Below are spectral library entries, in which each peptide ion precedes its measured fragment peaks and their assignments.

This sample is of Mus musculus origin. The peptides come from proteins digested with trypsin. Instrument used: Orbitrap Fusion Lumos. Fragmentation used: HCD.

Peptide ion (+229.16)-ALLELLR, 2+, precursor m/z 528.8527
120.081/0.111; 156.113/0.038; 158.092/0.065 y_1-NH3; 159.092/0.061; 169.134/0.028; 175.119/0.431 y_1;
178.203/0.298; 199.180/0.043 internal LL-CO; 227.175/0.035 internal LL; 230.170/0.268 intact tag; 243.134/0.036 internal LE; 263.192/0.098;
271.176/0.098 y_2-NH3; 273.212/0.064 a_1; 301.207/0.169 b_1; 356.218/0.050 internal LLE; 376.276/0.164; 384.260/0.034 y_3-NH3;
386.296/0.042 a_2; 389.245/0.030; 401.287/0.188 y_3; 414.291/0.229 b_2; 453.274/0.092; 468.276/0.073;
499.380/0.031 a_3; 562.354/0.069; 581.360/0.133; 628.423/0.084 a_4; 643.413/0.085 y_5; 656.417/1.000 b_4;
741.507/0.071 a_5; 756.497/0.150 y_6; 769.501/0.452 b_5; 777.480/0.041; 827.534/0.132; 881.544/0.031;
882.584/0.063 b_6; 898.570/0.201; 899.567/0.546; 902.578/0.462
ID confidence: 90%

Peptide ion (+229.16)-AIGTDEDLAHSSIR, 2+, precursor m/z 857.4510
175.119/0.367 y_1; 178.202/0.387; 230.170/1.000 intact tag; 273.212/0.466 a_1; 301.207/0.997 b_1; 386.296/0.186 a_2;
414.291/0.378 b_2; 471.312/0.184 b_3; 582.298/0.112 y_5-NH3; 599.326/0.152 y_5; 661.833/0.115; 670.840/0.150;
687.387/0.383 b_5; 696.344/0.121; 705.350/0.206; 783.447/0.817 y_7; 784.450/0.863; 848.948/0.331;
898.473/0.135 y_8; 899.475/0.185; 931.456/0.671 b_7; 932.459/0.733 b_7 isotope; 1027.516/0.425 y_9; 1028.519/0.590;
1044.543/0.243 b_8; 1045.543/0.339; 1115.577/0.428 b_9; 1116.580/0.544 b_9 isotope; 1143.545/0.161; 1244.592/0.176;
1300.610/0.221 y_12; 1301.614/0.736; 1414.698/0.613; 1485.735/0.352; 1539.751/0.170; 1542.759/0.214;
1556.771/0.567; 1557.770/0.908; 1559.780/0.521; 1560.779/0.703
ID confidence: 99%